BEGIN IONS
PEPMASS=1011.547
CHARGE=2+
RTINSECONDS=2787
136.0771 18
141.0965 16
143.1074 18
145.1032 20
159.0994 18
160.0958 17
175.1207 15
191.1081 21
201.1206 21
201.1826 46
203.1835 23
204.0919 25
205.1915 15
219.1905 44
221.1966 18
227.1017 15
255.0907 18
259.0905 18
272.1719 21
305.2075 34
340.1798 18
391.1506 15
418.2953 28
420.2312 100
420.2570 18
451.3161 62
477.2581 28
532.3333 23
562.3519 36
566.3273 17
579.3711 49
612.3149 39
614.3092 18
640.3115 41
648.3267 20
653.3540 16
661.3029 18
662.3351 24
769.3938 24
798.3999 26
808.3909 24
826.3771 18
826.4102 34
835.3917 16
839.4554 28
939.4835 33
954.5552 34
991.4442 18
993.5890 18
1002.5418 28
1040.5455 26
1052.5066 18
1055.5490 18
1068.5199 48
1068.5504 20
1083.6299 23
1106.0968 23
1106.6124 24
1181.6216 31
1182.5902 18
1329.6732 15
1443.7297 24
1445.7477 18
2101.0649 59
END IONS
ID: (itraq8)-DGYWIEIFDQK(itraq8)
P(correct): 0.99
PTMs: an iTRAQ 8-plex tag on the N-terminus and an iTRAQ 8-plex tag on K11; Calculated mass: 2021.0720 Da; Intensity explained: 34%; Backbone bonds with an ion: 8 of 10; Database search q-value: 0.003; Termini: one end was not made by the enzyme
Peak labels: b1 420.2312, y1 451.3161, y2 579.3711, b6 1068.5199, y2-NH3 562.3519, y5 954.5552, b4 826.4102, b5 939.4835, b7 1181.6216, b2 477.2581, precursor-H2O^2 1002.5418, a4 798.3999, b4-H2O 808.3909, b9 1443.7297, imm(Y) 136.0771

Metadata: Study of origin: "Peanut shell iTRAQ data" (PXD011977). Sample species: Arachis hypogaea. The sample: run type: fraction series; material: shell; extract: high-pH reversed-phase peptide fraction; itraq channels: mixed treatment conditions. Protein digestion was performed with trypsin. Acquired on TripleTOF 5600.